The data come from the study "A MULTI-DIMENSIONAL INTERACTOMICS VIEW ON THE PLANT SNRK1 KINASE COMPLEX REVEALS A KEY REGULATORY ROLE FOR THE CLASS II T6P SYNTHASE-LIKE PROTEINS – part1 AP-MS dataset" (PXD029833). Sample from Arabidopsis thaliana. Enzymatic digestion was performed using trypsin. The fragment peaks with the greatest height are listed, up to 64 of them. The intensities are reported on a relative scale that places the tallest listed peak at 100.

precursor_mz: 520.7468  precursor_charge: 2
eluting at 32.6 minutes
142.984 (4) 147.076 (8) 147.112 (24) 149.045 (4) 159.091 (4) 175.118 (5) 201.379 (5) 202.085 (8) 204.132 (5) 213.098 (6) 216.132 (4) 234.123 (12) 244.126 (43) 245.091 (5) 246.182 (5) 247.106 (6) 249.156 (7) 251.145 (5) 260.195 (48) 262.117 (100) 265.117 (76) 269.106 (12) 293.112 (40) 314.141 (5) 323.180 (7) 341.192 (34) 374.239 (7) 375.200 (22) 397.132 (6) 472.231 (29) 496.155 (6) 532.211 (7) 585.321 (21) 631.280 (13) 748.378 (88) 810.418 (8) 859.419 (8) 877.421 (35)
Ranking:
#1 YEYIMHGK - near certain
PTMs: none; Molecular formula: C48H69N11O13S; Theoretical neutral mass: 1039.4797 Da; Explained intensity: 51%; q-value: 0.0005; Precursor neutral mass: 1039.479 Da; Stretches of unproven order: none
Assignments: 147.112 is y1, 204.132 is y2, 265.117 is a2, 269.106 is internal-MH, 293.112 is b2, 323.180 is y3-H2O, 341.192 is y3, 472.231 is y4, 585.321 is y5, 748.378 is y6, 877.421 is y7